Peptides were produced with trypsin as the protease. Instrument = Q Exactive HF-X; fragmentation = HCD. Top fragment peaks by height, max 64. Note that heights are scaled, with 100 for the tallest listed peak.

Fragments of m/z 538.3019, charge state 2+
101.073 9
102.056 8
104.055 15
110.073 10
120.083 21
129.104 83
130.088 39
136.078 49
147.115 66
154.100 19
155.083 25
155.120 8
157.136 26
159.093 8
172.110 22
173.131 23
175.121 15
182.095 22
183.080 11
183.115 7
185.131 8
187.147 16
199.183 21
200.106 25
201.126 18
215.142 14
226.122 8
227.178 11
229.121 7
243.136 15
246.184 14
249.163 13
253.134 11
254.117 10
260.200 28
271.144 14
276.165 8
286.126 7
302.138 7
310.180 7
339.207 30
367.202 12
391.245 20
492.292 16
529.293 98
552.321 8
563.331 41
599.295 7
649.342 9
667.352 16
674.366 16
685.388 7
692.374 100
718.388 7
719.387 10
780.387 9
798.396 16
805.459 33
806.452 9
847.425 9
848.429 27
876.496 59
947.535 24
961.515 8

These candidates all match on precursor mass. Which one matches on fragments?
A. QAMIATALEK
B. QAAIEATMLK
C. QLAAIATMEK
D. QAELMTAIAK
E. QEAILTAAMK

B. A count of matched b and y ions gives 4 for A, 11 for B, 3 for C, 4 for D and 2 for E.

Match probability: 99%
Assigned peaks:
ion	m/z
a1	101.073
immonium E	102.056
immonium M	104.055
y1-H2O	129.104
y1-NH3	130.088
y1	147.115
int. AI-CO	157.136
a2	172.110
b2-H2O	182.095
b2-NH3	183.080
int. AI	185.131
b2	200.106
int. IE-CO	215.142
int. IE	243.136
b3-H2O	253.134
b3-NH3	254.117
y2	260.200
b3	271.144
int. EAT	302.138
b4-NH3	367.202
y3	391.245
y4	492.292
p-H2O 2+	529.293
y5	563.331
b7-H2O	667.352
y6-H2O	674.366
y6	692.374
b8-H2O	798.396
y7	805.459
y8	876.496
y9	947.535